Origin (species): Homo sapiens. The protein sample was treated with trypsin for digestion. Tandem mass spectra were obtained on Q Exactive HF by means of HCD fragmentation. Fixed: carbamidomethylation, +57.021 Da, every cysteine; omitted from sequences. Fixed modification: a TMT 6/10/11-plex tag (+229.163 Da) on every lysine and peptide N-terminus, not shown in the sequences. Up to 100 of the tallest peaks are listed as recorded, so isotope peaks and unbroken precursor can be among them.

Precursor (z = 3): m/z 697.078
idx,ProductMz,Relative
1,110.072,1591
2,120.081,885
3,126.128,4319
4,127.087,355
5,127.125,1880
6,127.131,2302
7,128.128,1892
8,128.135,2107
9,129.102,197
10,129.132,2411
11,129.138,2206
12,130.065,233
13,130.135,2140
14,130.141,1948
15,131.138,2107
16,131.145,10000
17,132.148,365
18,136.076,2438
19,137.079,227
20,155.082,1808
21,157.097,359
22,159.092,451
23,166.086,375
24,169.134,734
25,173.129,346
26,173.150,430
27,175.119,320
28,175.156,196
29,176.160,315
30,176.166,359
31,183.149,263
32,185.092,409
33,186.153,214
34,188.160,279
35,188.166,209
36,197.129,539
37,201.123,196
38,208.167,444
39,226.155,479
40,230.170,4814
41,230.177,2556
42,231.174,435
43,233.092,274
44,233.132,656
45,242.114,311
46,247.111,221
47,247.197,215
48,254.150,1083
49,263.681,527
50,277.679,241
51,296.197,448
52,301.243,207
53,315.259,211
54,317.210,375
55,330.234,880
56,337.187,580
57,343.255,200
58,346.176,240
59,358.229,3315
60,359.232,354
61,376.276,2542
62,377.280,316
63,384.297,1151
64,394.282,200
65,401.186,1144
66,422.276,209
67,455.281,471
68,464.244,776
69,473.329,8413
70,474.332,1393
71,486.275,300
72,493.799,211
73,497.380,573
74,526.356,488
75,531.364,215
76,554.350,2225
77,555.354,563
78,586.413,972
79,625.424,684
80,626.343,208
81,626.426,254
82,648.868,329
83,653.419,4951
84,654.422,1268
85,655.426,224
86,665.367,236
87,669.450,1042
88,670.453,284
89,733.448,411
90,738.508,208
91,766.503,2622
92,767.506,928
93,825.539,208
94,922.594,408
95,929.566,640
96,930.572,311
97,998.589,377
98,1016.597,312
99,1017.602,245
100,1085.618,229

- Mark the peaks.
  - 126.128: reporter ion
- 127.087: internal-PG-CO
- 127.125: reporter ion
- 127.131: reporter ion
- 128.128: reporter ion
- 128.135: reporter ion
- 129.102: internal-GV-CO
- 129.132: reporter ion
- 129.138: reporter ion
- 130.135: reporter ion
- 130.141: reporter ion
- 131.138: reporter ion
- 131.145: reporter ion
- 132.148: reporter ion isotope
- 136.076: imm Y
- 137.079: imm Y isotope
- 155.082: internal-PG
- 157.097: internal-GV
- 169.134: internal-PV-CO
- 185.092: internal-SP
- 197.129: internal-PV
- 230.170: cleaved tag
- 231.174: cleaved tag isotope
- 242.114: internal-SPG
- 247.111: internal-VM[Oxidation]
- 254.150: internal-PGV
- 296.197: internal-PVV
- 330.234: a1
- 358.229: b1
- 359.232: b1 isotope
- 376.276: y1
- 377.280: y1 isotope
- 401.186: internal-PGVM[Oxidation]
- 455.281: b2
- 473.329: y2
- 474.332: y2 isotope
- 493.799: y7++
- 526.356: a3
- 554.350: b3
- 555.354: b3 isotope
- 586.413: y3
- 625.424: a4
- 626.426: a4 isotope
- 653.419: b4
- 654.422: b4 isotope
- 655.426: b4 2nd isotope
- 669.450: y4-CH4SO
- 670.453: y4-CH4SO isotope
- 733.448: y4
- 738.508: a5
- 766.503: b5
- 767.506: b5 isotope
- 825.539: y6-CH4SO
- 922.594: y7-CH4SO
- 929.566: b6
- 930.572: b6 isotope
- 998.589: b7-H2O
- 1016.597: b7
- 1017.602: b7 isotope
- 1085.618: b8-H2O

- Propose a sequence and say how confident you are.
  QPVVIYSSPGVM[Oxidation]LPK (almost certain)

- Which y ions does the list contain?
  y1, y2, y3, y4 and y7.

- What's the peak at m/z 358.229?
  The identity of the m/z 358.229 peak is b1: the first residue (Q), charge 1+.

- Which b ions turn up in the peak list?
  b1, b2, b3, b4, b5, b6 and b7.